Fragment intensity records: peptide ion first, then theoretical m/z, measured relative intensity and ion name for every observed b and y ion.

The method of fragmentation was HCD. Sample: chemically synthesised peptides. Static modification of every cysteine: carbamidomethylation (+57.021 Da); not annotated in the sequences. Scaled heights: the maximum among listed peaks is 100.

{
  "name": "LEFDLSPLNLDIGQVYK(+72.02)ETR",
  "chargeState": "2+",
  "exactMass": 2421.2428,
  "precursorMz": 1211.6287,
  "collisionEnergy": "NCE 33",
  "x": [175.119,243.134,276.167,390.202,405.209,505.229,605.325,618.313,705.345,768.389,802.398,859.460,867.457,915.482,995.516,1029.525,1052.537,1165.621,1280.648,1393.732,1507.775,1620.859,1717.912,1804.944,1918.028],
  "y": [12,38,20,4,13,19,14,4,5,29,2,5,16,2,12,2,70,61,61,28,32,12,100,31,2],
  "ion": ["y1+","b2+","y2+","b3+","y3+","b4+","y4+","b5+","b6+","y5+","b7+","y14++","y6+","b8+","y7+","b9+","y8+","y9+","y10+","y11+","y12+","y13+","y14+","y15+","y16+"]
}

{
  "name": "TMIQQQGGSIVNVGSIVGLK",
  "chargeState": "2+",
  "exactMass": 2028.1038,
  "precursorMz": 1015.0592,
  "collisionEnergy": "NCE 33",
  "x": [147.113,233.095,260.197,317.218,346.180,416.287,474.238,602.297,616.403,673.424,772.493,886.536,985.604,1098.688,1185.720,1242.742,1299.763,1427.822,1555.880],
  "y": [39,95,20,49,25,38,18,15,22,67,22,59,52,25,17,18,100,27,15],
  "ion": ["y1+","b2+","y2+","y3+","b3+","y4+","b4+","b5+","y6+","y7+","y8+","y9+","y10+","y11+","y12+","y13+","y14+","y15+","y16+"]
}

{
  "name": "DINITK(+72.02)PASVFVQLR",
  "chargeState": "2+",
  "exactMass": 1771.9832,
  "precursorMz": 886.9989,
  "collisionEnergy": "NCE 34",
  "x": [175.119,229.118,288.203,343.161,416.262,456.245,515.330,557.293,662.398,757.409,761.467,848.499,919.536,1016.589,1216.705,1317.753,1430.837],
  "y": [9,14,4,28,4,6,1,4,4,1,2,5,2,100,15,29,2],
  "ion": ["y1+","b2+","y2+","b3+","y3+","b4+","y4+","b5+","y5+","b6+","y6+","y7+","y8+","y9+","y10+","y11+","y12+"]
}

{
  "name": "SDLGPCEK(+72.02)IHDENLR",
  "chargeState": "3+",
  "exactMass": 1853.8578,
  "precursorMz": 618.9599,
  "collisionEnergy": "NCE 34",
  "x": [175.119,203.066,266.148,288.203,316.150,373.172,392.191,402.246,448.733,531.289,536.753,548.791,613.312,630.255,646.315,741.854,770.365,783.374,896.458,1096.575,1225.617,1539.722],
  "y": [19,32,1,6,7,6,14,11,4,30,1,15,15,2,43,1,65,100,54,29,23,1],
  "ion": ["y1+","b2+","y4++","y2+","b3+","b4+","y6++","y3+","y7++","y4+","b9++","y8++","y9++","b6+","y5+","y11++","y12++","y6+","y7+","y8+","y9+","y12+"]
}

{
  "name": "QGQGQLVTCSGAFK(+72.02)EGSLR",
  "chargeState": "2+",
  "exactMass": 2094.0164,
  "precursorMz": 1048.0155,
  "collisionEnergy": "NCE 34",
  "x": [175.119,186.087,288.203,314.146,371.167,375.235,432.257,499.226,561.299,562.291,612.310,711.378,761.415,812.426,908.484,979.521,1036.542,1123.574,1781.885,1966.965],
  "y": [48,66,11,62,79,12,88,14,51,14,9,8,41,4,52,23,78,100,13,3],
  "ion": ["y1+","b2+","y2+","b3+","b4+","y3+","y4+","b5+","y5+","y10++","b6+","b7+","y6+","b8+","y7+","y8+","y9+","y10+","y16+","y18+"]
}